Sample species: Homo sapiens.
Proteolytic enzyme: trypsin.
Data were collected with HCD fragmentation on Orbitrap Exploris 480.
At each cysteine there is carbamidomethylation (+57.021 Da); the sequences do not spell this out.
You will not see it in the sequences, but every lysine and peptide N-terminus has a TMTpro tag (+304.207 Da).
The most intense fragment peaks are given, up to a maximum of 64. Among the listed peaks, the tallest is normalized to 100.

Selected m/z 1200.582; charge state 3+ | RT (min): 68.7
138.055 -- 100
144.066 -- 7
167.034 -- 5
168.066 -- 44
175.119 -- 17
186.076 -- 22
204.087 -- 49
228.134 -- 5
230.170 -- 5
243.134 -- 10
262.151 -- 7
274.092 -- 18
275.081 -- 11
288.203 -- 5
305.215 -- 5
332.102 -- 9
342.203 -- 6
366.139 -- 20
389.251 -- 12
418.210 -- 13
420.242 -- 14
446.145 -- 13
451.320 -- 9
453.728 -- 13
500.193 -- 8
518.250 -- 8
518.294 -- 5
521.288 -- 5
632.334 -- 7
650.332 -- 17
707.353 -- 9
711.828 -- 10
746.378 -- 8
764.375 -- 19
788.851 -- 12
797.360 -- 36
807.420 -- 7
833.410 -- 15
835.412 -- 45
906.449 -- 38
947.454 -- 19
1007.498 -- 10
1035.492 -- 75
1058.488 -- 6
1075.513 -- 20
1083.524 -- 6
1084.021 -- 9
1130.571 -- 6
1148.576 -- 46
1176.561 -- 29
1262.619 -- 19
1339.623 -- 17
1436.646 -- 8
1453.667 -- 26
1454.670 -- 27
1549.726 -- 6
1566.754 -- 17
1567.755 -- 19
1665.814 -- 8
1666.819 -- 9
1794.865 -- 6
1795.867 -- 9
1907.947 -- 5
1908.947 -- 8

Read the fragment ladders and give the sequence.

A neutral mass of 3598.724 Da follows from the precursor at m/z 1200.582 with charge 3+.

The y series is read from the C-terminus and starts from water plus a proton (19.018):
y1 175.119: +156.101 = R
y2 288.203: +113.084 = L/I
y3 389.251: +101.048 = T
y4 518.294: +129.043 = E
y5 632.334: +114.040 = N
y6 746.378: +114.044 = N
y7 833.410: +87.032 = S
y8 947.454: +114.044 = N
y9 1075.513: +128.059 = Q
y10 1176.561: +101.048 = T
y11 1339.623: +163.062 = Y
y12 1453.667: +114.044 = N
y13 1566.754: +113.087 = L/I
y14 1665.814: +99.060 = V
y15 1794.865: +129.051 = E
y16 1907.947: +113.082 = L/I
Intact peptide (MH+) less the final y ion: 1691.78 = residues left unassigned

With a proton (1.007) as the starting point, the b ladder from the N-terminus reads:
b1 420.242: +419.235 = D with the terminal +304.21
b2 521.288: +101.046 = T
b3 650.332: +129.044 = E
b4 707.353: +57.021 = G
b5 764.375: +57.022 = G
b6 835.412: +71.037 = A
b7 906.449: +71.037 = A
b8 1035.492: +129.043 = E
b9 1148.576: +113.084 = L/I
b10 1262.619: +114.043 = N

Given the precursor mass, the b ion at 1262.619 and the y ion at 1907.947 break bonds that are 430.17 apart: residues left unassigned

Reading, N- to C-terminus: DTEGGAAELN[430.17 Da]LEVLNYTQNSNNETLR (unresolved stretches are given as masses). Each L may be isoleucine.

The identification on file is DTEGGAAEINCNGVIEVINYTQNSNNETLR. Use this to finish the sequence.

C(+57.02)NGV weighs 430.163, for the gap of 430.17.
The whole peptide comes to 3598.713 Da, against 3598.724 measured.

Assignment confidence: 99%
Ion assignments:
175.119: y1
228.134: int(IN)
243.134: int(EI)
275.081: int(NC)
288.203: y2
305.215: whole tag
332.102: int(CNG)
342.203: int(VIE)
389.251: y3
420.242: b1
446.145: int(NCNG)
518.294: y4
521.288: b2
632.334: y5
650.332: b3
707.353: b4
746.378: y6
764.375: b5
807.420: a6
833.410: y7
835.412: b6
906.449: b7
947.454: y8
1007.498: a8
1035.492: b8
1058.488: y9-NH3
1075.513: y9
1130.571: b9-H2O
1148.576: b9
1176.561: y10
1262.619: b10
1339.623: y11
1436.646: y12-NH3
1453.667: y12
1454.670: y12 isotope
1549.726: y13-NH3
1566.754: y13
1567.755: y13 isotope
1665.814: y14
1666.819: y14 isotope
1794.865: y15
1795.867: y15 isotope
1907.947: y16
1908.947: y16 isotope